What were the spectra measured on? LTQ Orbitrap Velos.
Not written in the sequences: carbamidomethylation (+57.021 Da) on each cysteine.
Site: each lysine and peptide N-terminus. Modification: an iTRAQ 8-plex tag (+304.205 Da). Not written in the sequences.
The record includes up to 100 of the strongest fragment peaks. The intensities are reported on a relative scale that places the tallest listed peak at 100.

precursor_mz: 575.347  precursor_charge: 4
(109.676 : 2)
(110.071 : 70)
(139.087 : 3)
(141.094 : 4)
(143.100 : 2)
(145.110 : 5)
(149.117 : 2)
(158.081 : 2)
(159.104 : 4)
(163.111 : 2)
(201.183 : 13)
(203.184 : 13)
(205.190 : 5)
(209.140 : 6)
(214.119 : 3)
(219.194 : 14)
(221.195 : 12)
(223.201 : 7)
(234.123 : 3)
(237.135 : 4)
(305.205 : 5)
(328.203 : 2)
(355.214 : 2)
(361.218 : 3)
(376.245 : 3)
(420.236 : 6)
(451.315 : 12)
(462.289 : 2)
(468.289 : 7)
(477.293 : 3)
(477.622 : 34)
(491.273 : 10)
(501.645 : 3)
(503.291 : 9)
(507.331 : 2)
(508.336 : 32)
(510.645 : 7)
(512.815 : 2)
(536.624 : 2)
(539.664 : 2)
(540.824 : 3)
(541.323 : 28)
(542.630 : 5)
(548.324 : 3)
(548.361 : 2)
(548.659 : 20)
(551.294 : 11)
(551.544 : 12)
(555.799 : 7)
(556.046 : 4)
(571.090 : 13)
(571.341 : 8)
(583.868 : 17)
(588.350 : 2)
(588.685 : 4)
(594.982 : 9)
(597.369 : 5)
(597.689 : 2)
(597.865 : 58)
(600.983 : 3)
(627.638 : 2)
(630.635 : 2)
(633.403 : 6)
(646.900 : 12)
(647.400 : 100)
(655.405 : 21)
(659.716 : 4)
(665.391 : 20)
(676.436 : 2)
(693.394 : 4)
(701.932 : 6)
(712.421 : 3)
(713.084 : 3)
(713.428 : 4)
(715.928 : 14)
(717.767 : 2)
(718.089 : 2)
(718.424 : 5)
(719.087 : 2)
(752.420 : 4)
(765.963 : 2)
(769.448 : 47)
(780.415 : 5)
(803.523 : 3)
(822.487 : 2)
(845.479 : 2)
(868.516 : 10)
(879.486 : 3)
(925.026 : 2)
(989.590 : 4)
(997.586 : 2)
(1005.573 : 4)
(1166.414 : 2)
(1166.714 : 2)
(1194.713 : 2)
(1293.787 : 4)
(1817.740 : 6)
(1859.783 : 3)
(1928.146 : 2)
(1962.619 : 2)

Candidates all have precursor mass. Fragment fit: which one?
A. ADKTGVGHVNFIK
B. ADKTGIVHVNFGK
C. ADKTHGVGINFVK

The answer is B, ADKTGIVHVNFGK.

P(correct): 0.99
Peak assignments: y1 (451.32) | y2 (508.34) | y3 (655.41) | y3++ (328.20) | y4 (769.45) | y5 (868.52) | y6 (1005.57) | y6++ (503.29) | b1 (376.25) | b2 (491.27) | b3++ (462.29) | b4++ (512.82) | b5++ (541.32) | b6 (1194.71) | b6++ (597.87) | b7 (1293.79) | b7++ (647.40) | b8++ (715.93) | b8+++ (477.62) | b9+++ (510.65) | b10++ (822.49) | b10+++ (548.66) | y4-NH3 (752.42) | a6 (1166.71) | parent-NH3++++ (571.09) | internal-VH-CO (209.14) | internal-VN (214.12) | internal-VH (237.14) | internal-DK (548.32) | imm(H) (110.07) | whole tag (305.21) | parent-NH3++++ isotope (571.34)